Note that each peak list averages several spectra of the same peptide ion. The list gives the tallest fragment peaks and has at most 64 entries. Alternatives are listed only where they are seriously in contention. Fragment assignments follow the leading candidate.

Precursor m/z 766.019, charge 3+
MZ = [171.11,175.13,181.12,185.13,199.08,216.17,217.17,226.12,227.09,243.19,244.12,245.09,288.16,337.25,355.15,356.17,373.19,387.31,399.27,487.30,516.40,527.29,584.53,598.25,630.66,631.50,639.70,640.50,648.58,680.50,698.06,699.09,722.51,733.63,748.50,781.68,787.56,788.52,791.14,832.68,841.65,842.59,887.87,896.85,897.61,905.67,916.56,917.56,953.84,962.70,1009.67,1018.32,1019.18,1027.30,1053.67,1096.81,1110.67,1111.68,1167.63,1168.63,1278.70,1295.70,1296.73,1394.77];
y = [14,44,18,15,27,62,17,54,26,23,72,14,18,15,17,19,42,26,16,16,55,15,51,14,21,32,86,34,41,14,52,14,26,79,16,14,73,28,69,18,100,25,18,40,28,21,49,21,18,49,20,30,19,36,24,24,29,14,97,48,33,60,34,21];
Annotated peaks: y16²⁺ = 841.65; y11 = 1167.63; y14²⁺ = 733.63; y7 = 787.56; b2 = 244.12; y15²⁺ = 791.14; a2 = 216.17; y12 = 1295.70; y4 = 516.40; b2-H2O = 226.12; y13²⁺ = 698.06; y11²⁺ = 584.53; y8 = 916.56; y18²⁺ = 962.70; y11 M+1 = 1168.63; y1 = 175.13; b3 = 373.19; y12²⁺ = 648.58; y19²⁺ = 1027.30; y12 M+1 = 1296.73; y5 = 631.50; y10 = 1110.67; y7 M+1 = 788.52; y3 = 387.31; y9 = 1053.67; y8 M+1 = 917.56; y17²⁺ = 905.67; y13 = 1394.77; b3-NH3 = 356.17; b3-H2O = 355.15; b4 = 487.30; y9²⁺ = 527.29; b5-NH3 = 598.25; y10 M+1 = 1111.68
Matches:
* NEENQTDAVQGGHEGVDELVR [secure, 99%]
Calculated mass: 2295.0363 Da
Cleavages seen: 17 of 20

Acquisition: The analysed material came from Zea mays. The method of fragmentation was HCD. Low-resolution MS/MS; allow 0.5 m/z on fragment masses.